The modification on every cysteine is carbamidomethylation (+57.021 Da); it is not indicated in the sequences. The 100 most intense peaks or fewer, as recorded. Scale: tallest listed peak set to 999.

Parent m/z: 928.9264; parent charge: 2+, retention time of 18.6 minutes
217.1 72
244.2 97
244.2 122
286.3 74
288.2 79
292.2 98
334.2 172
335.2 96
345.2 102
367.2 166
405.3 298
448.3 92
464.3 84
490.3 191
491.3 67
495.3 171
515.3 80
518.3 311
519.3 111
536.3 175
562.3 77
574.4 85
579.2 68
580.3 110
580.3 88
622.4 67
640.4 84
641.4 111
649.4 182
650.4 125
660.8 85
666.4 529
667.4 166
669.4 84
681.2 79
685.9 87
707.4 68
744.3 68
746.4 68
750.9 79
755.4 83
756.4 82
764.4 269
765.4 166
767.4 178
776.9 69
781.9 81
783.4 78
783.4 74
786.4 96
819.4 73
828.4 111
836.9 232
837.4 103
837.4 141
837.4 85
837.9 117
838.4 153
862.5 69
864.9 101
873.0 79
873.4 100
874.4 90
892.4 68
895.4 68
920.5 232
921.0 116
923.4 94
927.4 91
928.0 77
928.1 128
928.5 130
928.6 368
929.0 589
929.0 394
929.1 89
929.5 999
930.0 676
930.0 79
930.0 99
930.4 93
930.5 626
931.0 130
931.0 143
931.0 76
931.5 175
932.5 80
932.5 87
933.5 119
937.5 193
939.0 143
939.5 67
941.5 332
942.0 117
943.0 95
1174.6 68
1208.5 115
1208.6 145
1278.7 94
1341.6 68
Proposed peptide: IAYGLMDYYTGNQYGK
Conf.: 0.99
Competing matches: -
Chemical formula: C85H121N19O26S | Calculated monoisotopic mass: 1855.8451 Da | Share of listed intensity explained: 22% | Bonds covered: 10 of 15 | Source protein: Mannan endo-1,6-alpha-mannosidase DCW1 (DCW1, P36091) | Location: 39-54 | Organism: Saccharomyces cerevisiae | Observed mass: 1855.838 Da | Specificity: one end was not made by the enzyme
Identified fragments: y3 at 367.2, y4 at 495.3, y6 at 666.4, y7 at 767.4, y10 at 1208.6, y13^2 at 755.4, y14^2 at 836.9, b4 at 405.3, b5 at 518.3, b6 at 649.4, b7 at 764.4, b7-H2O at 746.4, a5 at 490.3, b5 M+1 at 519.3, y6 M+1 at 667.4, b7 M+1 at 765.4

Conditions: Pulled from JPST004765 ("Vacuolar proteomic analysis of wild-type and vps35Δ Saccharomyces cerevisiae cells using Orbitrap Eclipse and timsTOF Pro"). Sample from Saccharomyces cerevisiae. The proteins were cleaved with trypsin. Fragment m/z values are accurate only to about 0.5.